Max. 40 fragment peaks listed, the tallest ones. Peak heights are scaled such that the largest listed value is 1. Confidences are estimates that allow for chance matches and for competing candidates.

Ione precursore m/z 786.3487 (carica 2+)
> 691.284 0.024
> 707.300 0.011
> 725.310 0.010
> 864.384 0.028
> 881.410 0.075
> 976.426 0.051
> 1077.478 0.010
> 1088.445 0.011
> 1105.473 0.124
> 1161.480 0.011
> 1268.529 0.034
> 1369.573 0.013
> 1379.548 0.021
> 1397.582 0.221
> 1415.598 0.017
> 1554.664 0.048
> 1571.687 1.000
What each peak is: 691.284 b(5), 707.300 y(5)-H2O, 725.310 y(5), 864.384 y(6)-NH3, 881.410 y(6), 976.426 b(7), 1077.478 a(8), 1088.445 b(8)-NH3, 1105.473 b(8), 1268.529 b(9), 1369.573 a(10), 1397.582 b(10), 1571.687 precursor
Candidate: WFQNDREEYER (99%)
Modifications: none | Theoretical neutral mass: 1570.6801 Da | Cleavages seen: 6 of 10 | Source protein: Uncharacterized protein (CD630_15810, Q186D6) | Location: 21-31 | Taxon: Clostridioides difficile | Neutral mass: 1570.683 Da | Order not fixed by the main ion series: W1-D5

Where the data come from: The sample was prepared from Clostridioides difficile 630. Experimental condition: strain: 630; method: 15N metabolic labelling; ZIC-HILIC fractionation; nanoLC FT-ICR MS/MS. enzyme=trypsin.